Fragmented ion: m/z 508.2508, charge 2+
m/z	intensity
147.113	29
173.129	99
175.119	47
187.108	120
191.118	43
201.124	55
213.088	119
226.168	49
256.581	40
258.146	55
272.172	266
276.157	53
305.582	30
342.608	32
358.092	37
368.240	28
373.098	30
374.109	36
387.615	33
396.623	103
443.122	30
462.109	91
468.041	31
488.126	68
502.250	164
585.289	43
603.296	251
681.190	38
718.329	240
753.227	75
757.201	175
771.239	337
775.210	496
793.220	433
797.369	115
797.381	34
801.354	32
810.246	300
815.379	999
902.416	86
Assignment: LSPDTPEEK
Est. probability: 99%
Mods: none
Share of listed intensity explained: 43%
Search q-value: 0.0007
Precursor neutral mass: 1014.487 Da
Peptide ends: one end was not made by the enzyme
Stretches of unproven order: P6-E7
Fragment ions:
147.113 → y1
173.129 → a2
201.124 → b2
213.088 → int PD
258.146 → y2-18
276.157 → y2
502.250 → y4
585.289 → y5-18
603.296 → y5
718.329 → y6
797.369 → y7-18
815.379 → y7
902.416 → y8

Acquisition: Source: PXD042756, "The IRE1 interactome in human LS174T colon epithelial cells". The sample is from Homo sapiens. Sample conditions: strain: LS174T; material: colon epithelial cell line. For digestion, trypsin was used. The instrument in this experiment was Q Exactive. Where isotope peaks gave a fragment's charge, it was converted to its singly charged m/z.